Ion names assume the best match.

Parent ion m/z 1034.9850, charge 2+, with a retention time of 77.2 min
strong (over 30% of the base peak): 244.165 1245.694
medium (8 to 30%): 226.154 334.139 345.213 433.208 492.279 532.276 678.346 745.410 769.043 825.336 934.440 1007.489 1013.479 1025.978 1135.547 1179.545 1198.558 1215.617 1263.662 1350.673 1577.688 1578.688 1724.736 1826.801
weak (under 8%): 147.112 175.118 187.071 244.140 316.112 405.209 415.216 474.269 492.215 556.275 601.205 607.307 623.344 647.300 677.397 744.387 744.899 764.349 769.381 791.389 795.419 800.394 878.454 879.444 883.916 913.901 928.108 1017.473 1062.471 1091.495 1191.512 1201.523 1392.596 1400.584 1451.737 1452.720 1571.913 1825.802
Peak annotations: 147.112 (y1) | 244.165 (y2) | 345.213 (y3) | 492.279 (y4) | 607.307 (y5) | 678.346 (y6) | 878.454 (y8) | 1007.489 (y9) | 1135.547 (y10) | 1263.662 (y11) | 1350.673 (y12) | 1451.737 (y13) | 883.916 (y16++) | 934.440 (y17++) | 1062.471 (b10) | 1191.512 (b11) | 1577.688 (b15) | 1724.736 (b16) | 1825.802 (b17) | 226.154 (y2-H2O) | 474.269 (y4-H2O) | 601.205 (b6-NH3) | 1025.978 (precursor-H2O++) | 187.071 (internal GE) | 316.112 (internal GEE) | 334.139 (internal ADF) | 433.208 (internal VADF) | 1578.688 (b15 isotope)
Peptide call: SNTGEETSKQETVADFTPK
Assignment confidence: 0.99
Bonds covered: 14 of 18; Taxon: Homo sapiens; Precursor neutral mass: 2067.955 Da; Residues the ladder does not order: S1-N2, G4-E6, T12-V13

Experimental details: The material is from Homo sapiens. The sample: strain: K562; treatment: none (nuclear proteome); extract: nuclear extract, FASP digest; method: label-free, UPS2 spike-in. Method used for fragmentation: HCD.